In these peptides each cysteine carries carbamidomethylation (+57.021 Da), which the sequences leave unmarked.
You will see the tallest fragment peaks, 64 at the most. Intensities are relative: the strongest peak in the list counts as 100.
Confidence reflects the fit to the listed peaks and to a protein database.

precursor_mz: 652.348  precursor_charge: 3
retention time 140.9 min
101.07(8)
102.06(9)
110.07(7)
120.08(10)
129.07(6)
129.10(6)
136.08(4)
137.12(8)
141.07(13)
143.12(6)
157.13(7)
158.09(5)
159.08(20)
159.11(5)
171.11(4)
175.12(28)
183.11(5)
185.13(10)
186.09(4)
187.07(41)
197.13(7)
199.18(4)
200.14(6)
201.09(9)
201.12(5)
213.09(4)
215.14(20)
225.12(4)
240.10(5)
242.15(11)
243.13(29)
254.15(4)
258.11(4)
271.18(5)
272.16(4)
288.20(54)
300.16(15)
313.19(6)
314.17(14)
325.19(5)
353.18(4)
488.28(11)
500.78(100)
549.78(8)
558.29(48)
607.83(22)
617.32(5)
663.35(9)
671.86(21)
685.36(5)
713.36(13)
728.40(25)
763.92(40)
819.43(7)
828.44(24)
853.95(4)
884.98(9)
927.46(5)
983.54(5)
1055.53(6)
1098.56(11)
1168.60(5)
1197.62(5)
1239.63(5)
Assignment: GQ(+0.98)LEALQVDGGRLEAELR
Estimated confidence: very high
Molecular formula: C82H139N25O30 | Monoisotopic mass: 1954.0120 Da | Matched intensity: 78% | Backbone bonds with an ion: 12 of 17 | Species: Homo sapiens | Precursor neutral mass: 1954.022 Da | Order not shown by the fragments: G1-Q2, G10-L13, A15-E16
Peaks accounted for: y9++ (500.78), y2 (288.20), y10++ (558.29), b2 (187.07), y14++ (763.92), int(Q(+0.98)L) (243.13), y1 (175.12), y13++ (728.40), y15++ (828.44), y11++ (607.83), y12++ (671.86), int(Q(+0.98)L-CO) (215.14), a2 (159.08), b3 (300.16), int(LEA) (314.17), y4 (488.28), y10-NH3 (1098.56), int(LQ) (242.15), int(AL) (185.13), y12-NH3++ (663.35), y16++ (884.98), int(EA) (201.09), E immonium (102.06), y10-NH3++ (549.78), Q immonium (101.07), y15-H2O++ (819.43), int(AL-CO) (157.13), int(ALQ) (313.19), y5 (617.32), y2-NH3 (271.18), y1-NH3 (158.09), y11-NH3 (1197.62), a3 (272.16)

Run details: The sample is from Homo sapiens. Sample conditions: material: breast tumour tissue (FFPE) spiked with super-SILAC mix. Proteins were cut into peptides with trypsin. Fragmentation used: HCD.